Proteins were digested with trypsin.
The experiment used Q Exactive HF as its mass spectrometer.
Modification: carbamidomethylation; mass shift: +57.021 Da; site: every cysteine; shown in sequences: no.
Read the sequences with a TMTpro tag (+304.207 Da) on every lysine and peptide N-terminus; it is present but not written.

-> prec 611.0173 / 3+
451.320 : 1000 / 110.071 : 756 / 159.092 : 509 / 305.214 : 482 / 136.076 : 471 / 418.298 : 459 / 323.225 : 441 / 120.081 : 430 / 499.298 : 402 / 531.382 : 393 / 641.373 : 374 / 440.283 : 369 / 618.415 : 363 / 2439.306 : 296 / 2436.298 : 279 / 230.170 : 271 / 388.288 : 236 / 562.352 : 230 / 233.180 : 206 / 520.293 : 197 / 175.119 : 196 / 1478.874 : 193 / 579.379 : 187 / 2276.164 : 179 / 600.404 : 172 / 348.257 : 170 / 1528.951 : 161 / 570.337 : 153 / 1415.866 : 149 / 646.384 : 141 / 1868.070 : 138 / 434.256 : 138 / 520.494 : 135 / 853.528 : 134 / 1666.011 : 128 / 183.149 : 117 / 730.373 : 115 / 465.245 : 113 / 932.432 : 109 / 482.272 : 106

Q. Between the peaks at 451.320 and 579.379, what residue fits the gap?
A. The distance between the peaks is 128.059, which fits the residue mass of glutamine (Q), 128.059.

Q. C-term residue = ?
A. Lysine [K].

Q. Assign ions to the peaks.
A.
immonium Y 136.076
immonium W 159.092
intact tag 305.214
b1 418.298
y1 451.320
b2 531.382
y2-17 562.352
y2 579.379
b3-18 600.404
b3 618.415

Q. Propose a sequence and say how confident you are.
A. LISWNGNYQK [99%]

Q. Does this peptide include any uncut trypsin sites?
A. There are none.

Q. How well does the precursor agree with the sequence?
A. From the calculated m/z, 611.0168, an error of +0.8 ppm follows.

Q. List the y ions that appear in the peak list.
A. y1 and y2.